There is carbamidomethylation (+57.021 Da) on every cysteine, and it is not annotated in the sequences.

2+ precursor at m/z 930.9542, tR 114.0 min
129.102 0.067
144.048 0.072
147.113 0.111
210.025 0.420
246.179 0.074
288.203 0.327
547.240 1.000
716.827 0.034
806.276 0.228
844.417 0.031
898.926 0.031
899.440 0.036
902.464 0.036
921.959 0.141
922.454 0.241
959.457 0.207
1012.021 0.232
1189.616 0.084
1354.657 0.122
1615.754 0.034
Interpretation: NRTQSASVDFSSTSFVK
Est. probability: 90%
Mass error: -4.0 ppm
Share of listed intensity explained: 27%
Peaks accounted for: 147.113 is y1, 246.179 is y2, 902.464 is y8, 844.417 is b8, 959.457 is b9, 1615.754 is b15, 129.102 is y1-H2O, 921.959 is p-H2O^2+, 922.454 is p-NH3^2+

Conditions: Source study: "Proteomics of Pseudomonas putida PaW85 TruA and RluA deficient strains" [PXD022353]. Species sampled: Pseudomonas putida KT2440. Recorded for this sample: strain: PaW85 (KT2440 isogenic); material: whole cells; genotype: truA deletion; medium: M9 glucose + casamino acids; time: mid-log phase. Digest: trypsin. Note that the instrument was LTQ Orbitrap XL.